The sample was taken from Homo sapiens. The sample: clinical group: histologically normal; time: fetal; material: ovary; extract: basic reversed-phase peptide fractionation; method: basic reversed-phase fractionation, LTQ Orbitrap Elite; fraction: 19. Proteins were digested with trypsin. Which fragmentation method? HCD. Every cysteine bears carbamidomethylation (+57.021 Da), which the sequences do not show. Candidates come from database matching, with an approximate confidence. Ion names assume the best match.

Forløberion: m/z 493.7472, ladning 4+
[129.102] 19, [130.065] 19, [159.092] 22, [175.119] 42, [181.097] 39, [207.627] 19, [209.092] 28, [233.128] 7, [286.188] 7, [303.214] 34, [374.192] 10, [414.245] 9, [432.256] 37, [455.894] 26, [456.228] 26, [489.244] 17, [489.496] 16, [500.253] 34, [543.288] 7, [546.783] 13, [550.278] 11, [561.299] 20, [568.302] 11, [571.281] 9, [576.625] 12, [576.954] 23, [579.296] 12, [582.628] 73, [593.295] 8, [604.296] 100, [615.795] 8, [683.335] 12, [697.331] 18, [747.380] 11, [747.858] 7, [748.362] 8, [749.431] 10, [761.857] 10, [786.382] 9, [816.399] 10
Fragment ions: 175.119 [y1 +R] | 303.214 [y2 +K] | 432.256 [y3 +E] | 561.299 [y4 +E] | 747.380 [y5 +W] | 374.192 [y5(2+)] | 615.795 [y9(2+)] | 550.278 [y12(3+) +YRV] | 582.628 [y13(3+) +P] | 286.188 [y2-17] | 414.245 [y3-18] | 207.627 [y3-18(2+)] | 543.288 [y4-18] | 816.399 [y12-17(2+)] | 209.092 [b2-18] | 546.783 [b9-18(2+)] | 604.296 [b10-18(2+)] | 697.331 [b11-18(2+)] | 761.857 [b12-18(2+)] | 489.244 [parent-18(4+)] | 489.496 [parent-17(4+)] | 159.092 [imm. W]
Call: EPPYRVPRDDWEEKR
Confidence: 0.99
Modified residues: none
Elemental formula: C87H130N26O27
Theoretical neutral mass: 1970.9599 Da
Bond coverage: 8 of 14
Source protein: Matrin-3 (MATR3, P43243)
Order taken from the database: E1-P2, Y4-V6, P7-D10